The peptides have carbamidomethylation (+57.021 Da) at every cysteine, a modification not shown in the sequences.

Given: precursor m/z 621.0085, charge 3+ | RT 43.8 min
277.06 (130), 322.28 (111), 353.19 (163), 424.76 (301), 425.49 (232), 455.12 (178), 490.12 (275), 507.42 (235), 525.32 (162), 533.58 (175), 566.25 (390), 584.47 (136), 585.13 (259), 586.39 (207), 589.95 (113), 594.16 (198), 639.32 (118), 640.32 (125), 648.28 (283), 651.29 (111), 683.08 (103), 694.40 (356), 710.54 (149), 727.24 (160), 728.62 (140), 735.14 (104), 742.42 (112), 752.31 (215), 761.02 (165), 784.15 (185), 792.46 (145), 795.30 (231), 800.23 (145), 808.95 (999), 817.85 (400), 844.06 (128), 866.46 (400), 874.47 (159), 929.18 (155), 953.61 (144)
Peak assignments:
* 566.25 = y4
* 694.40 = y5 +Q
* 795.30 = y6 +T
* 866.46 = y7 +A
* 640.32 = y11(2+)
* 817.85 = y14(2+) +LNK
* 874.47 = y15(2+) +I
* 584.47 = b11(2+)
* 648.28 = b12(2+) +Q
* 844.06 = b15(2+) +MLM[+15.9949]
* 808.95 = y14-H2O(2+)
* 322.28 = y2 or b3-H2O
* 490.12 = y8(2+) or b9-NH3(2+)
Possible identities:
  IILNKADNLATQMLM[+15.9949]R	0.80
  IILNKADNLATQM[+15.9949]LMR	0.15
The fragments leave the site open.
Protein match: Sarcalumenin (Srl, Q7TQ48); Taxon: Mus musculus; Observed mass: 1860.004 Da

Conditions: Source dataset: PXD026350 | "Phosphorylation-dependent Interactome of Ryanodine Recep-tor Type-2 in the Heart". organism=Mus musculus. The digesting enzyme was trypsin. The measurements used LTQ Orbitrap Discovery as the mass spectrometer and CID for fragmentation. MS2 resolution: low (0.5 m/z tolerance).